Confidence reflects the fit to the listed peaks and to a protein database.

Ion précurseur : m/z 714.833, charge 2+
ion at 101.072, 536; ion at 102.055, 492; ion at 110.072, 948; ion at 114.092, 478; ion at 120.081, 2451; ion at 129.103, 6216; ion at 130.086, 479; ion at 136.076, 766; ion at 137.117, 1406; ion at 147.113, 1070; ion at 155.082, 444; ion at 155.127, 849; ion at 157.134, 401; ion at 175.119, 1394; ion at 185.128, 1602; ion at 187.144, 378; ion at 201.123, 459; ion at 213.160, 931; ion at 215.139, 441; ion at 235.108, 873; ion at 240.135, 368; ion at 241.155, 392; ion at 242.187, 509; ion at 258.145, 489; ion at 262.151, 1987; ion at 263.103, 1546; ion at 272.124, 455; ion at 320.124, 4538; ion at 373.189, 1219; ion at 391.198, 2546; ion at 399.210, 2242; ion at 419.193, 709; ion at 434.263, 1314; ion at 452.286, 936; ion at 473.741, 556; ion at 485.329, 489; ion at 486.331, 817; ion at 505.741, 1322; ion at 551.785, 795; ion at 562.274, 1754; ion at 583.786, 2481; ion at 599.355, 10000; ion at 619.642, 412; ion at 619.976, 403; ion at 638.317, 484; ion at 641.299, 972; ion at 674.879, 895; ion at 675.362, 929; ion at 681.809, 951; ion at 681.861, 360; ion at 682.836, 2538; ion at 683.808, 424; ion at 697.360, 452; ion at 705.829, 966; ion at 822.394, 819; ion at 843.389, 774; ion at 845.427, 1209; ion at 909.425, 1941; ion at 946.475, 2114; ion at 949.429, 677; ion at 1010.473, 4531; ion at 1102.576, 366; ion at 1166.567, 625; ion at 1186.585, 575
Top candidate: FDGVTSM(ox)LYHSR, very high
Modified residues: oxidation on M7; Calculated mass: 1427.6503 Da; Bond coverage: 11 of 11; Precursor neutral mass: 1427.651 Da; Stretches of unproven order: none
Ion assignments:
175.119,y1
262.151,y2
399.210,y3
562.274,y4
675.362,y5
822.394,y6
909.425,y7
1010.473,y8
505.741,y8++
1166.567,y10
583.786,y10++
641.299,y11++
263.103,b2
320.124,b3
419.193,b4
845.427,y7-CH4SO
946.475,y8-CH4SO
473.741,y8-CH4SO++
551.785,y10-CH4SO++
235.108,a2
391.198,a4
682.836,p-CH4SO++
705.829,p-H2O++
201.123,internal-VT
240.135,internal-GVT-H2O
258.145,internal-GVT
272.124,internal-DGV
110.072,imm. H
120.081,imm. F
136.076,imm. Y

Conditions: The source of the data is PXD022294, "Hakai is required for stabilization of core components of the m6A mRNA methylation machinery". organism=Drosophila melanogaster. Conditions of this sample: strain: S2R+; material: cells; silac mix: Hakai knockdown (heavy) vs lacZ control knockdown (light), forward. Protein cleavage by trypsin. Spectra from Q Exactive Plus, fragmentation method HCD.